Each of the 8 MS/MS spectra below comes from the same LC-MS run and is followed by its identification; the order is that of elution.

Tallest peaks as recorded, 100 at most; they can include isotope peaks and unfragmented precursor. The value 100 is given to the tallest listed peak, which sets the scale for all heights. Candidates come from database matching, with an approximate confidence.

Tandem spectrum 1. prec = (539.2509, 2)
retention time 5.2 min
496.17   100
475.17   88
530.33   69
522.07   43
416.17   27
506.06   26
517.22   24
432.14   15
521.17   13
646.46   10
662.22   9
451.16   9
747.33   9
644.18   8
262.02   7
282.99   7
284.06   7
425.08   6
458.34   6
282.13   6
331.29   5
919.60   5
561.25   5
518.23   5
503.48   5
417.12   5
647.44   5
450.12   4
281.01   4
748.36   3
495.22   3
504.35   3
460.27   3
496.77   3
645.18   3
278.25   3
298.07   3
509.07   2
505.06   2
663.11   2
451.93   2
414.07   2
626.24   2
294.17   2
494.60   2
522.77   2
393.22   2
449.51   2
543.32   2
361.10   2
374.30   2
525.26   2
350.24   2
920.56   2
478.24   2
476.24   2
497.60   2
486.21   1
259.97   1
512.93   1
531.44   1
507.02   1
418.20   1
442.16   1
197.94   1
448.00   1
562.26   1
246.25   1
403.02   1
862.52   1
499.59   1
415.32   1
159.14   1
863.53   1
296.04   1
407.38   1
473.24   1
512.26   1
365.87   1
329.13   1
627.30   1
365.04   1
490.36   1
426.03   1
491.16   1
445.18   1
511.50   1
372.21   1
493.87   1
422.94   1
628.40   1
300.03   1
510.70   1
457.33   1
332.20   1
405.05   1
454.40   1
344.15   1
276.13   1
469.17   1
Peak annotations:
416.17  y4
517.22  y5
646.46  y6
747.33  y7
460.27  y9^2
432.14  b5
561.25  b6
662.22  b7
451.16  y9-H2O^2
414.07  b5-H2O
644.18  b7-H2O
530.33  precursor-H2O^2
417.12  y4 13C
518.23  y5 13C
562.26  b6 13C
645.18  b7-H2O 13C
647.44  y6 13C
663.11  b7 13C
748.36  y7 13C
Call: ASGDTETPSGR (90%)

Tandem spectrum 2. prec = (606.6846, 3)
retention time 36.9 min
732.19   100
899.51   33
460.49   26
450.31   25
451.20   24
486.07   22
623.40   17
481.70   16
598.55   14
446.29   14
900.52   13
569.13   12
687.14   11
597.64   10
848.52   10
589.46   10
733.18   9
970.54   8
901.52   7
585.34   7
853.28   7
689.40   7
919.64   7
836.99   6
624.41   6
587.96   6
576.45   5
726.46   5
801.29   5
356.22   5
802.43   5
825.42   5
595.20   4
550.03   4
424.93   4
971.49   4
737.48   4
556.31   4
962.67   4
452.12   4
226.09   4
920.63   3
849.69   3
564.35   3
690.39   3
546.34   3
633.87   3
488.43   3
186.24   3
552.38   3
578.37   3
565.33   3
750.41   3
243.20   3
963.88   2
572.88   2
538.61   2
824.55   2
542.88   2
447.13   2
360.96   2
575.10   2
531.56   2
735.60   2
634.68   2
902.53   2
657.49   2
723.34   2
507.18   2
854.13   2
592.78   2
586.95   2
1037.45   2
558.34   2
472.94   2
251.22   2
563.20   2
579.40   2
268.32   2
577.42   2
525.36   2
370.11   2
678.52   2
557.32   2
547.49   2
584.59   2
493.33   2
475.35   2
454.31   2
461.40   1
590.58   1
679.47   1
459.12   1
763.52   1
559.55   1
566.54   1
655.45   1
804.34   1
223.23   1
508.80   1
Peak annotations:
446.29  y4
689.40  y6
899.51  y8
970.54  y9
486.07  y9^2
598.55  y11^2
633.87  y12^2
732.19  y14^2
824.55  y16^2
569.13  y17^3
356.22  b4
552.38  b6
623.40  b7
848.52  b9
424.93  b9^2
919.64  b10
460.49  b10^2
687.14  b14^2
735.60  b15^2
589.46  y11-H2O^2
447.13  y4 13C
624.41  b7 13C
690.39  y6 13C
849.69  b9 13C
900.52  y8 13C
920.63  b10 13C
971.49  y9 13C
Call: LGGKPVAPKAPLNEPMAK (99%)

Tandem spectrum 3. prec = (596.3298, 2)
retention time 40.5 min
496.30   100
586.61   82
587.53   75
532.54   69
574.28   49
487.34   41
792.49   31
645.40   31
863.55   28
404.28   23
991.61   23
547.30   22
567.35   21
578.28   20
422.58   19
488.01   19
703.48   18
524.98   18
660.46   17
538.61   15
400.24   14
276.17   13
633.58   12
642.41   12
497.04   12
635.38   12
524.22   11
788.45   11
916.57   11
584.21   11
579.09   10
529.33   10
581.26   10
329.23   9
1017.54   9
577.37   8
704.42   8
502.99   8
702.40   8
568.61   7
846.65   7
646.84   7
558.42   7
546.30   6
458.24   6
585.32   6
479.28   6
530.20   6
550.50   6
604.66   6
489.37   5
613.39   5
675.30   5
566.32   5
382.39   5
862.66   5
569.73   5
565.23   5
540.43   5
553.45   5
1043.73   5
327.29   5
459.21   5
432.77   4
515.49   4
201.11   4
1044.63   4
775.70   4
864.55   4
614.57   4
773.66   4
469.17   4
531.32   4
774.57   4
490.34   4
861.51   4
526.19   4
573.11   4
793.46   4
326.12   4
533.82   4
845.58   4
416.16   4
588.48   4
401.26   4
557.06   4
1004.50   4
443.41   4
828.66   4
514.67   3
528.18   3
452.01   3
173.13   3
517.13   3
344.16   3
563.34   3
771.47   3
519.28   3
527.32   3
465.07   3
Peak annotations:
276.17  y2
404.28  y3
645.40  y5
792.49  y6
863.55  y7
991.61  y8
496.30  y8^2
201.11  b2
329.23  b3
400.24  b4
547.30  b5
660.46  b6
788.45  b7
916.57  b8
1017.54  b9
845.58  y7-H2O
487.34  y8-H2O^2
529.33  b5-H2O
642.41  b6-H2O
771.47  b7-NH3
173.13  a2
401.26  b4 13C
793.46  y6 13C
864.55  y7 13C
Call: TVQAFLQQTR (99%)

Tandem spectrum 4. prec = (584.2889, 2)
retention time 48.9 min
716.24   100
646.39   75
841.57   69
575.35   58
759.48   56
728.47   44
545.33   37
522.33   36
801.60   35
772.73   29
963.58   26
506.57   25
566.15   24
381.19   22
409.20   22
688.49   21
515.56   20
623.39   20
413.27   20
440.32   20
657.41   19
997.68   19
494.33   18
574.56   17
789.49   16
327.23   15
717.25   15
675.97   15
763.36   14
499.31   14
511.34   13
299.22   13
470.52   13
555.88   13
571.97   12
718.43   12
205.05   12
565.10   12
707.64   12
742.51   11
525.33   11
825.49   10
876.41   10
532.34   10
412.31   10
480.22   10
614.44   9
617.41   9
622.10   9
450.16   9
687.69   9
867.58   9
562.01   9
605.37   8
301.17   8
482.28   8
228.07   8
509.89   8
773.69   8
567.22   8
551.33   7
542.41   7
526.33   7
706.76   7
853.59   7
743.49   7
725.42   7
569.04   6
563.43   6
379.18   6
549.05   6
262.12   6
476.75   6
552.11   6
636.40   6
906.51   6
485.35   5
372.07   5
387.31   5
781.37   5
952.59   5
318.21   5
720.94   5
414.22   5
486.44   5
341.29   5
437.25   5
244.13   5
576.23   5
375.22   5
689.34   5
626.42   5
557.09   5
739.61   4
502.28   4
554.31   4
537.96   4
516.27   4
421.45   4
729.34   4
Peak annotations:
545.33  y5
646.39  y6
759.48  y7
906.51  y8
963.58  y9
482.28  y9^2
555.88  y10^2
205.05  b2
262.12  b3
409.20  b4
522.33  b5
623.39  b6
301.17  y3-H2O
244.13  b3-H2O
605.37  b6-H2O
381.19  a4
494.33  a5
575.35  precursor-H2O^2
Call: GFGFITPEDGK (99%)

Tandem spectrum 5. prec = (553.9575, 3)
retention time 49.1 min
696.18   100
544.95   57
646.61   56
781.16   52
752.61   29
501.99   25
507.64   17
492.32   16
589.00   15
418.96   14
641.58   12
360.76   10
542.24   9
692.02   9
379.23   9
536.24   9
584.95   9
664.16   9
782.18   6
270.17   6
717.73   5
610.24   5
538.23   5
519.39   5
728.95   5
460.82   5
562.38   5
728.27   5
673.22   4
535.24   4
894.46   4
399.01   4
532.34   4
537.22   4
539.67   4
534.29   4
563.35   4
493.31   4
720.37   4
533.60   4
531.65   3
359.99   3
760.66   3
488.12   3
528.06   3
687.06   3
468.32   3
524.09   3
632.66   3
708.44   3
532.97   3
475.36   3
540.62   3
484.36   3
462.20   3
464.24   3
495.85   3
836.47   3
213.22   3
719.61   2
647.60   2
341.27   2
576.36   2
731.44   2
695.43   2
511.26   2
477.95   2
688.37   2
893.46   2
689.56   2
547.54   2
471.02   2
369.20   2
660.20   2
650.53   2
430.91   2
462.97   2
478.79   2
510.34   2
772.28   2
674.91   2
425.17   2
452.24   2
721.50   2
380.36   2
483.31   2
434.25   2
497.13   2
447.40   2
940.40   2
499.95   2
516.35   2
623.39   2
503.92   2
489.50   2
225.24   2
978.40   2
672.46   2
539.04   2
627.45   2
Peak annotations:
507.64  y10^2
589.00  y11^2
646.61  y12^2
696.18  y13^2
752.61  y14^2
501.99  y14^3
781.16  y15^2
270.17  b3
369.20  b4
484.36  b5
Call: VGIVDYGMGNLHSVAK (99%)

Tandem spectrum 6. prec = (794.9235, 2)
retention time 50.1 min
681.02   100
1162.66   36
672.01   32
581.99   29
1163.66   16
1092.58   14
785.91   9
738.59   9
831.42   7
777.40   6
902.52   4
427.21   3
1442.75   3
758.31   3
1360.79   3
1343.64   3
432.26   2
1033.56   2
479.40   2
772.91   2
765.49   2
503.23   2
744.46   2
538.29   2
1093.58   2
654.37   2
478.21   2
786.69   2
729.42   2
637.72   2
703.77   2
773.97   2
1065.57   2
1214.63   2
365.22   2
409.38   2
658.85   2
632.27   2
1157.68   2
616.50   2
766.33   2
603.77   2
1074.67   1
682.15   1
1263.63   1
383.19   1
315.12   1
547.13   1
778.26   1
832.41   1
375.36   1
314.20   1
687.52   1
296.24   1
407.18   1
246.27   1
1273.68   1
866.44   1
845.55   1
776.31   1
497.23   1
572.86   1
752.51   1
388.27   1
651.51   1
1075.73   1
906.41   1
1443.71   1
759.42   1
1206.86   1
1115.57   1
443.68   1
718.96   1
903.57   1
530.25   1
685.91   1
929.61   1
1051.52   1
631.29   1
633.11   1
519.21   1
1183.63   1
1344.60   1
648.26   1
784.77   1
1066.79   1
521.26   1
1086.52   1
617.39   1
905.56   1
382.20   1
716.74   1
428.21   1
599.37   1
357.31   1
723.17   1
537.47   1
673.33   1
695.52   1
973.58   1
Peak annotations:
432.26  y4
503.23  y5
744.46  y7
831.42  y8
902.52  y9
1162.66  y11
581.99  y11^2
1360.79  y13
681.02  y13^2
738.59  y14^2
427.21  b4
758.31  b7
1343.64  b13
1442.75  b14
672.01  y13-H2O^2
785.91  precursor-H2O^2
428.21  b4 13C
759.42  b7 13C
832.41  y8 13C
903.57  y9 13C
1163.66  y11 13C
1344.60  b13 13C
1443.71  b14 13C
Call: IDPTPYASQIAGEVK (90%)

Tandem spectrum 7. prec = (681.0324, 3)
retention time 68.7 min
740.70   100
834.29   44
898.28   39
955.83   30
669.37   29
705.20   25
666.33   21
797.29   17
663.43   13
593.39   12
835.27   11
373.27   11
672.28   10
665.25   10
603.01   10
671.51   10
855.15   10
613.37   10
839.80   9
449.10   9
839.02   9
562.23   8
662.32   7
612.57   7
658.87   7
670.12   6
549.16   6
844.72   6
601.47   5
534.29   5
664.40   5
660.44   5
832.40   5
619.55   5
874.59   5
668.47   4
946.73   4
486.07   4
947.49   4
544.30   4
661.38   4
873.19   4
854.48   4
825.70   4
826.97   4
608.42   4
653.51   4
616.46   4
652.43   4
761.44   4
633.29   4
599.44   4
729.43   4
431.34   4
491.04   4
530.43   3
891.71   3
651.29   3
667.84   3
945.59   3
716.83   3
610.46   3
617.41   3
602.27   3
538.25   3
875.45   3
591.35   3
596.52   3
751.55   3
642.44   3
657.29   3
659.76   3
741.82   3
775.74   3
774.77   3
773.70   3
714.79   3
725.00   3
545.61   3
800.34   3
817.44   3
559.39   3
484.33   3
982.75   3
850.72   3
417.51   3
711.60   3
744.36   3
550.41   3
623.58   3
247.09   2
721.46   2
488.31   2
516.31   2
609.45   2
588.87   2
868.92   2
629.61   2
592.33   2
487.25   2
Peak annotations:
669.37  y11^2
705.20  y12^2
740.70  y13^2
797.29  y14^2
898.28  y16^2
955.83  y17^2
247.09  b2
449.10  b4
562.23  b5
633.29  b6
817.44  b8
Call: MDSDIAALQEALLRPELR (99%)

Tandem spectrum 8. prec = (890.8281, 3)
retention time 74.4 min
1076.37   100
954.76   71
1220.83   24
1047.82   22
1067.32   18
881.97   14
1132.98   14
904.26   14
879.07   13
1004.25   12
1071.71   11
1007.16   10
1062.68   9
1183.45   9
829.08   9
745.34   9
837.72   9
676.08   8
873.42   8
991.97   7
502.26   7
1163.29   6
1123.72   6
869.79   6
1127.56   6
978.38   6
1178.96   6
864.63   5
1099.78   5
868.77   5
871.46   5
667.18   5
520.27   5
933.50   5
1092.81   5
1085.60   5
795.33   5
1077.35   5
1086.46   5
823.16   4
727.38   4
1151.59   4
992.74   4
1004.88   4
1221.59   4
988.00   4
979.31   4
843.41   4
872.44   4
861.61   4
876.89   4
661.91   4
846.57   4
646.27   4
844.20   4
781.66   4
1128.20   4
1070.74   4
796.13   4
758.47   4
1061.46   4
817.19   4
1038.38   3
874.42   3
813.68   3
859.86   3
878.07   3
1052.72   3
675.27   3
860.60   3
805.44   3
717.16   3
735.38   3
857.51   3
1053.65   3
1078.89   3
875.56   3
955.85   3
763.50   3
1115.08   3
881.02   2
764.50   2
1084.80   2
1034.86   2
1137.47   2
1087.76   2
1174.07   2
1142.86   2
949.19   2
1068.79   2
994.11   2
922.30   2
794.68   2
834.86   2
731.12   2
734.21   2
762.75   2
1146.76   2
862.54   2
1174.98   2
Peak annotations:
904.26  y16^2
954.76  y17^2
1004.25  y18^2
1047.82  y19^2
1076.37  y20^2
1132.98  y21^2
1183.45  y22^2
520.27  b5
1067.32  y20-H2O^2
745.34  b8-H2O
Call: AAYTLGSVTPLAVWLQTEKPAQIGR (90%)

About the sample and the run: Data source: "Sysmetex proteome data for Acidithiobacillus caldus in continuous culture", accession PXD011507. The sample under study is from Acidithiobacillus caldus. Acetone-precipitated proteins dissolved in urea/thiourea, reduced with DTT, alkylated with iodoacetamide, digested with LysC then trypsin, desalted on STAGE tips; nano-LC with a 180 min gradient, Orbitrap MS/MS, positive mode, data-dependent acquisition. Conditions of this sample: strain: DSM 8584; genome: GCF_000175575.2; setting: axenic continuous culture, 38 °C; medium: Mackintosh basal salt medium with 5 mM potassium tetrathionate, pH 2.0. The digest was prepared with trypsin. How were the spectra acquired? On LTQ Orbitrap Elite, using CID. Fragment masses are of low resolution, good to about 0.5 m/z.